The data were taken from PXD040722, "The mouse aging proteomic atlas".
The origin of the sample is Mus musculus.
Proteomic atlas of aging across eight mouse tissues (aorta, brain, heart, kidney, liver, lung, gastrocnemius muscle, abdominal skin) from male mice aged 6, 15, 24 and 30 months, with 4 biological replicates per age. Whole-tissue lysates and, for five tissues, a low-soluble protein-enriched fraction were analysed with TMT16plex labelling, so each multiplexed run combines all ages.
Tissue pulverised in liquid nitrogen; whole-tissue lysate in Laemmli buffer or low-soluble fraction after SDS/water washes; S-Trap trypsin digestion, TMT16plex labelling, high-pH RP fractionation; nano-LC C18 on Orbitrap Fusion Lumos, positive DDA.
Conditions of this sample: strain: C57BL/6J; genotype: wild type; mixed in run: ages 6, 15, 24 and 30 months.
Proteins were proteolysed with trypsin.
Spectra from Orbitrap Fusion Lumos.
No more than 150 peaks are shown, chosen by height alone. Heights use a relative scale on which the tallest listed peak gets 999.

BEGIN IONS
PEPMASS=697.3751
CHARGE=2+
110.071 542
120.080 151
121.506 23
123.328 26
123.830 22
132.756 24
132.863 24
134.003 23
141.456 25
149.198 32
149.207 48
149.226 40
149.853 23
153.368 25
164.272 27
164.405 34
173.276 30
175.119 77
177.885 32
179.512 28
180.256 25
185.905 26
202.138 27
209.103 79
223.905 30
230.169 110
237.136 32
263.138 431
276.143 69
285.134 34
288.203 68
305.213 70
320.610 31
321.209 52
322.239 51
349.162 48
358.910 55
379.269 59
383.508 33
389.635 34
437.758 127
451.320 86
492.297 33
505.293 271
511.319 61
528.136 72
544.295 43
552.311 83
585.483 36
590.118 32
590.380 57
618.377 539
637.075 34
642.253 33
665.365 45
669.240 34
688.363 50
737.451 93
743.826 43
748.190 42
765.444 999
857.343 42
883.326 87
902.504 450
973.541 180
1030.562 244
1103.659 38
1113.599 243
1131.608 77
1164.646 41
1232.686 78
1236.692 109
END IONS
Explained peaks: 110.071: imm H, 120.080: imm F, 209.103: internal-HA, 263.138: y2+, 285.134: internal-FH, 305.213: cleaved tag, 505.293: b2+, 590.380: a3+, 618.377: b3+, 688.363: precursor-H2O++, 737.451: a4+, 765.444: b4+, 902.504: b5+, 973.541: b6+, 1030.562: b7+, 1113.599: b8-H2O+, 1131.608: b8+
Best candidate: (+304.21)-EAIFHAGTPF
Confidence in the match: high, 99%
PTMs: a TMTpro tag on the N-terminus | Theoretical neutral mass: 1392.7362 Da | Precursor error: -0.4 ppm | Explained intensity: 64% | Bond coverage: 7 of 9 | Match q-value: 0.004 | Protein: Myozenin-3 (Myoz3, Q8R4E4) | Location: 202-211 | Organism: Mus musculus | Residues whose order the peaks leave open: E1-A2, P9-F10